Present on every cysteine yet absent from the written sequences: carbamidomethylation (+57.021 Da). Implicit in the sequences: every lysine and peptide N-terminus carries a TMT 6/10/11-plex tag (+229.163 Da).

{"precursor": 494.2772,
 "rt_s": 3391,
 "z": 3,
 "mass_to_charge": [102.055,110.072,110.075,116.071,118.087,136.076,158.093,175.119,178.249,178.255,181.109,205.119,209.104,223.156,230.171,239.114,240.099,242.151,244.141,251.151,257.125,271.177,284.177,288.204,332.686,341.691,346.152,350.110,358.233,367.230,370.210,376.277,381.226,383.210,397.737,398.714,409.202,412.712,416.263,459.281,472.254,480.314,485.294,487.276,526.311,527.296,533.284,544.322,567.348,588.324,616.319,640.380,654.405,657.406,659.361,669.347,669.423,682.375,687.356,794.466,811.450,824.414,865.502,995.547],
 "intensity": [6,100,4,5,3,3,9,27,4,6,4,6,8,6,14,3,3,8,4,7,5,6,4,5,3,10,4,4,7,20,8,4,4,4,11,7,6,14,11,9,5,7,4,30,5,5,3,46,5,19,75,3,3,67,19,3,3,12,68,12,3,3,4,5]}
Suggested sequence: GAEEAHLQQIR, 0.99
Mods: only the fixed ones
Theoretical neutral mass: 1479.7997 Da
Precursor error: +6.8 ppm
Intensity explained: 80%
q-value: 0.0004
Species: Desulfitobacterium hafniense
Observed mass: 1479.810 Da
Assigned peaks:
110.07,imm(H)
616.32,b4
687.36,b5
657.41,y5
544.32,y4
487.28,b3
175.12,y1
588.32,a4
659.36,a5
230.17,whole tag
412.71,b6(2+)
794.47,y6
416.26,y3
397.74,y6(2+)
459.28,a3
158.09,y1-NH3
242.15,int(LQ)
370.21,int(LQQ)
209.10,int(AH)
358.23,b2
251.15,int(HL)
102.06,imm(E)
271.18,y2-NH3
223.16,int(HL-CO)
527.30,y4-NH3
526.31,y4-H2O
288.20,y2
257.13,int(QQ)
865.50,y7
181.11,int(AH-CO)
640.38,y5-NH3
669.35,b5-H2O
533.28,b8(2+)
824.41,b6

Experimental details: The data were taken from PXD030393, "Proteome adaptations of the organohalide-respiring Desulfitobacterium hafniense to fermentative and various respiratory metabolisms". Species: Desulfitobacterium hafniense DCB-2. Sample conditions: strain: DCB-2; material: cells; extract: OFF-Gel peptide fraction; fraction: 04. The protein sample was treated with trypsin for digestion. Instrument: Orbitrap Fusion Lumos, HCD.